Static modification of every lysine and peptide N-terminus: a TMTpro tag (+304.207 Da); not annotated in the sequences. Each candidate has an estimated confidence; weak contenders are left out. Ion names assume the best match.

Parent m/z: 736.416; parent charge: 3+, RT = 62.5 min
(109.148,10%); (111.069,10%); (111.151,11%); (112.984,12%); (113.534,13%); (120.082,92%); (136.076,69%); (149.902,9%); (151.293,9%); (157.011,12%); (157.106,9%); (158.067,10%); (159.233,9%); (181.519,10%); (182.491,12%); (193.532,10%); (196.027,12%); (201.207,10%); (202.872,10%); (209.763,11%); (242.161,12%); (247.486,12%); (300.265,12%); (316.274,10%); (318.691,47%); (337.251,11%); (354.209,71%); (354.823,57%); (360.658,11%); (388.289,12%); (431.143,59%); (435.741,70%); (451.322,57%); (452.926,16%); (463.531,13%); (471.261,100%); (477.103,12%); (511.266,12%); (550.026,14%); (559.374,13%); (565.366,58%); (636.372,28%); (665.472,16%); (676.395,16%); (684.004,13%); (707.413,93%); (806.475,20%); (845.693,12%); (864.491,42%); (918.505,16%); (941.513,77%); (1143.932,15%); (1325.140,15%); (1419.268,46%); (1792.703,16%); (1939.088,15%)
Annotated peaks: 120.082 = imm(F), 136.076 = imm(Y), 451.322 = y_1, 565.366 = y_2, 636.372 = b_3, 676.395 = y_3-NH3, 707.413 = b_4, 806.475 = b_5-CH4SO, 864.491 = y_5, 918.505 = y_6-NH3, 941.513 = b_6
Candidate peptides:
  ALM[Oxidation]AYAFALAGNQNK (prob. 90%)
Mods: oxidation on M3 | Molecular formula: C87[13C]14H161N21[15N]4O27S | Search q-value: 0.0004 | From protein: Murinoglobulin-1 (Mug1, P28665) | Position in protein: 1150-1164 | Organism: Mus musculus | Measured neutral mass: 2206.226 Da

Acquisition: Origin (species): Mus musculus. Experimental condition: run type: fraction series; material: white adipose tissue; fraction: basic pH reverse phase fraction 12. Enzymatic digestion was performed using trypsin. Instrument used: Q Exactive HF. Fragmentation used: HCD.